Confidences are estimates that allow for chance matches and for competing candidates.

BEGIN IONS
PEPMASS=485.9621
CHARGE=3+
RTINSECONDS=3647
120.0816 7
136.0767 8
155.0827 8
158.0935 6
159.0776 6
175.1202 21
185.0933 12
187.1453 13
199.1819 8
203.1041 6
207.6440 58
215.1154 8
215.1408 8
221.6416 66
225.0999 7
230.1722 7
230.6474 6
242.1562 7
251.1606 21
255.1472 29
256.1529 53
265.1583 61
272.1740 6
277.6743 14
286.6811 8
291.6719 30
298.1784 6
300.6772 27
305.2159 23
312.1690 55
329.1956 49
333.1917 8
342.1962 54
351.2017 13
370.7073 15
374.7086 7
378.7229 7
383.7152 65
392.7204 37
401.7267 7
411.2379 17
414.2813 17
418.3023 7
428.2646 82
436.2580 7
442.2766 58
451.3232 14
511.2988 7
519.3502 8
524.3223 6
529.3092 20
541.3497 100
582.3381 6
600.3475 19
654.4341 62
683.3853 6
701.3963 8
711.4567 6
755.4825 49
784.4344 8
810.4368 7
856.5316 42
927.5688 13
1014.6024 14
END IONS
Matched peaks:
175.1202: y1
272.1740: y2
329.1956: y3
428.2646: y4
541.3497: y5
654.4341: y6
755.4825: y7
856.5316: y8
927.5688: y9
1014.6024: y10
442.2766: b1
221.6416: b1^2+
529.3092: b2
265.1583: b2^2+
600.3475: b3
300.6772: b3^2+
701.3963: b4
351.2017: b4^2+
401.7267: b5^2+
158.0935: y1-NH3
255.1472: y2-NH3
312.1690: y3-NH3
411.2379: y4-NH3
524.3223: y5-NH3
511.2988: b2-H2O
256.1529: b2-H2O^2+
582.3381: b3-H2O
291.6719: b3-H2O^2+
683.3853: b4-H2O
342.1962: b4-H2O^2+
784.4344: b5-H2O
392.7204: b5-H2O^2+
414.2813: a1
155.0827: internal GP
159.0776: internal SA
185.0933: internal TT-H2O
187.1453: internal TL-CO
203.1041: internal TT
215.1408: internal TL
305.2159: whole tag
Leading candidate: [+304.2071]-HSATTLLVGPR (almost certain, 99%)
Mods: a TMTpro tag on the N-terminus
Molecular formula: C58[13C]7H111N17[15N]2O18
Precursor mass error: +7.9 ppm
Share of listed intensity explained: 78%
Source protein: Frmpd3 (Frmpd3, A0A3G0YW97)
Protein positions: 379-389
Species: Mus musculus
Neutral mass: 1454.864 Da

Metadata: Species of origin: Mus musculus. Digestion: trypsin. Acquired on Orbitrap Exploris 480 with HCD.